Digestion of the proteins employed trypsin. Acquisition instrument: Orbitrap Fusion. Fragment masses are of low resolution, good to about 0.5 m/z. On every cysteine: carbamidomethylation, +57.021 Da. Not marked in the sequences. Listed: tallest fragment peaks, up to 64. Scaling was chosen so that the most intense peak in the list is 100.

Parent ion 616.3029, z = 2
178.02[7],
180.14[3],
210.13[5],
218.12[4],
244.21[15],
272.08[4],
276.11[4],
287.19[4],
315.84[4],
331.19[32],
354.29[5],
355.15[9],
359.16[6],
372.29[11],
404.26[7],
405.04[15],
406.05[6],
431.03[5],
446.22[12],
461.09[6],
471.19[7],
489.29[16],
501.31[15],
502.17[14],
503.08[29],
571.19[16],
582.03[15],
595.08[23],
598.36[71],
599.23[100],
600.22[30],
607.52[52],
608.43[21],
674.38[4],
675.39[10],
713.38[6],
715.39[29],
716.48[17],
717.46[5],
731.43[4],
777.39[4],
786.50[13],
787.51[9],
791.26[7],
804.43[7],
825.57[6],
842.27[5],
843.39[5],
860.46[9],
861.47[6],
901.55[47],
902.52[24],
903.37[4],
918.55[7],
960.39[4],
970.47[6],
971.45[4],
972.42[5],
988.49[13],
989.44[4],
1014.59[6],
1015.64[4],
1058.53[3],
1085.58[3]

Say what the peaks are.
244.21  y2 +PK
372.29  y3 +Q
501.31  y4 +E
715.39  y6 +TL
786.50  y7 +A
901.55  y8 +D
1014.59  y9 +I
218.12  b2 +CG
331.19  b3 +I
446.22  b4 +D
731.43  b7 +ATL
860.46  b8 +E
988.49  b9 +Q
1085.58  b10 +P
354.29  y3-H2O
355.15  y3-NH3
713.38  b7-H2O
970.47  b9-H2O
489.29  a5
607.52  p-H2O^2
716.48  y6 13C
787.51  y7 13C
861.47  b8 13C
902.52  y8 13C
989.44  b9 13C
1015.64  y9 13C

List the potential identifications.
{"CGIDATLEQPK": 0.99}